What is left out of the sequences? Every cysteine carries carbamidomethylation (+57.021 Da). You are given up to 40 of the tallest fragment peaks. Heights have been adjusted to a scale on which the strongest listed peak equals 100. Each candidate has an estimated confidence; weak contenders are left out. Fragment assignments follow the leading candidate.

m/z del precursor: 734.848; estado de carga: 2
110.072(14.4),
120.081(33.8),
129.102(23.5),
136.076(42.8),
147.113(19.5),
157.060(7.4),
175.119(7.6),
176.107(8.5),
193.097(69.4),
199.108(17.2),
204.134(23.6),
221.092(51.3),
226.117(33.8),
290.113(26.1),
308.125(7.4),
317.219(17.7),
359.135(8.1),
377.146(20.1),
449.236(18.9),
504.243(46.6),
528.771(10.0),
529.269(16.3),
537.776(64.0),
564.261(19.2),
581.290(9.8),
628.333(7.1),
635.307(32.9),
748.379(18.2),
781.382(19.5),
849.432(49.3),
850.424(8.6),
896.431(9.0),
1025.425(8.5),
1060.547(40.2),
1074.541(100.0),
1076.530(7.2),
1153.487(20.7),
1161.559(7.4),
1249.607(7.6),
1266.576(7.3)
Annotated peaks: 147.11 = y1 +K | 449.24 = y4 +QSS | 564.26 = y5 +D | 635.31 = y6 +A | 748.38 = y7 +L | 849.43 = y8 +T | 1074.54 = y10 +PQ | 537.78 = y10++ | 581.29 = y11++ +S | 221.09 = b2 +GY | 308.13 = b3 +S | 129.10 = y1-H2O | 528.77 = y10-H2O++ | 290.11 = b3-H2O | 377.15 = b4-H2O | 193.10 = a2 | 226.12 = int(PQ) | 136.08 = Y immonium
Best candidate: GYSSPQTLADQSSK
Probability correct: 99%
Modifications: none
Calculated mass: 1467.6842 Da
Explained intensity: 64%
Bond coverage: 9 of 13
Source protein: Fatty acid CoA ligase Acsl3 (ACSL3, O95573)
Protein positions: 350-363
Measured neutral mass: 1467.681 Da

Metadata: Sample organism: Homo sapiens. Recorded for this sample: run type: fraction series; strain: Hep3B; material: cells; health: hepatocellular carcinoma; method: Q Exactive, data-dependent LC-MS/MS; fraction: fraction 20. Spectra were acquired by HCD fragmentation.